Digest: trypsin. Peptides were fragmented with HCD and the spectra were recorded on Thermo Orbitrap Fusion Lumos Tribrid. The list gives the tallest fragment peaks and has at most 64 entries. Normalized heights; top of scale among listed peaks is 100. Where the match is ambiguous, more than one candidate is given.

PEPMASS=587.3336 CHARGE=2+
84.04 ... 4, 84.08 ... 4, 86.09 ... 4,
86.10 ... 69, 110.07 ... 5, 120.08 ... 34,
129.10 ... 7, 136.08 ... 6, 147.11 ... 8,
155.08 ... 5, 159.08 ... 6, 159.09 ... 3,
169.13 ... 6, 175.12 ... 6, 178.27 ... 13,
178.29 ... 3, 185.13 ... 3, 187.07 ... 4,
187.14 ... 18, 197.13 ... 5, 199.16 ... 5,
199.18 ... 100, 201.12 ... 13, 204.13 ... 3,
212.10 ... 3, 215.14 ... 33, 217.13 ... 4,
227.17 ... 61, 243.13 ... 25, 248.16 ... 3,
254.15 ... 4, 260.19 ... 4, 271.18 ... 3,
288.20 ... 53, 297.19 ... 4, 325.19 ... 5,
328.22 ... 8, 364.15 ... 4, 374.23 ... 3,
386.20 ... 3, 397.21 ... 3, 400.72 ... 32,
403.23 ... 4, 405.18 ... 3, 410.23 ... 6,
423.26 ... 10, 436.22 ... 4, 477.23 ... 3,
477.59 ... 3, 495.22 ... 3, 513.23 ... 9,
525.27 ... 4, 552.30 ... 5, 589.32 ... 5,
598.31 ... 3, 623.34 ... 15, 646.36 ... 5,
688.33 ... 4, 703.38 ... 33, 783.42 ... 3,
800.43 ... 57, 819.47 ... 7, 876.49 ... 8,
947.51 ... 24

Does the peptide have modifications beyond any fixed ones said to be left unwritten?
No, none.

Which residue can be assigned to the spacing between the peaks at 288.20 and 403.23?
The separation is 115.03, consistent with aspartate (D) at residue mass 115.03.

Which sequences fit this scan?
1. ILFPGGSVDLR [99%]

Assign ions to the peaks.
| m/z | ion |
|---|---|
| 86.10 | Imm-L/I |
| 120.08 | Imm-F |
| 155.08 | int(PG) |
| 175.12 | y1 |
| 199.18 | a2 |
| 212.10 | int(PGG) |
| 227.17 | b2 |
| 271.18 | y2-NH3 |
| 288.20 | y2 |
| 386.20 | y3-NH3 |
| 400.72 | y8^2 |
| 403.23 | y3 |
| 513.23 | int(PGGSVD) |
| 646.36 | y6 |
| 703.38 | y7 |
| 800.43 | y8 |
| 947.51 | y9 |

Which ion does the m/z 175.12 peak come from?
Identity of m/z 175.12: y1 - the last residue (R), charge 1+.

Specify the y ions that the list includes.
y1, y2, y3, y6, y7, y8 and y9.